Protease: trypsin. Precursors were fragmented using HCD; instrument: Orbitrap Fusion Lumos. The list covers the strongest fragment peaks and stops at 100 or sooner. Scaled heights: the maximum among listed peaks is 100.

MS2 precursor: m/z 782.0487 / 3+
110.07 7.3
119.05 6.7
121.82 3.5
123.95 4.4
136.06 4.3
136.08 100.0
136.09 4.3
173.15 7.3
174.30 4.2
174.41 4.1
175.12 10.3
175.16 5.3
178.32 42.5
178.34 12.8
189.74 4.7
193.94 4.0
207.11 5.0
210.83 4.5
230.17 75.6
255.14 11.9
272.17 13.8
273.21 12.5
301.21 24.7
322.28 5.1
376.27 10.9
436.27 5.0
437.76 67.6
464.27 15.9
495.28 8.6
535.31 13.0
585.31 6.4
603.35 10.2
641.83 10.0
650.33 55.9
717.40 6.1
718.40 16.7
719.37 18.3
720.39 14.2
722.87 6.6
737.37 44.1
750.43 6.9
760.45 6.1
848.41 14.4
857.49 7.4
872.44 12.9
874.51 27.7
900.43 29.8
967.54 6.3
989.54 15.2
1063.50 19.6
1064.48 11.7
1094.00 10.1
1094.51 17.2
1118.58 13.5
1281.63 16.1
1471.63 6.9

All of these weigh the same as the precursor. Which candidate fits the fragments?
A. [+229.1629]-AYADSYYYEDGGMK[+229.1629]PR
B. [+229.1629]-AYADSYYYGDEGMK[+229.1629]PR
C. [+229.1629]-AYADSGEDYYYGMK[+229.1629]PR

A. Count of matched b and y ions: 15 for A, 12 for B and 7 for C.

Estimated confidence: 0.99
Peak labels: 136.08 -> imm Y, 175.12 -> y1+, 230.17 -> whole tag, 255.14 -> y2-NH3+, 272.17 -> y2+, 273.21 -> a1+, 301.21 -> b1+, 436.27 -> a2+, 437.76 -> y6++, 464.27 -> b2+, 495.28 -> y7++, 535.31 -> b3+, 603.35 -> internal GGMK[+229.1629], 650.33 -> b4+, 722.87 -> y10++, 737.37 -> b5+, 857.49 -> y6-NH3+, 872.44 -> a6+, 874.51 -> y6+, 900.43 -> b6+, 989.54 -> y7+, 1063.50 -> b7+, 1118.58 -> y8+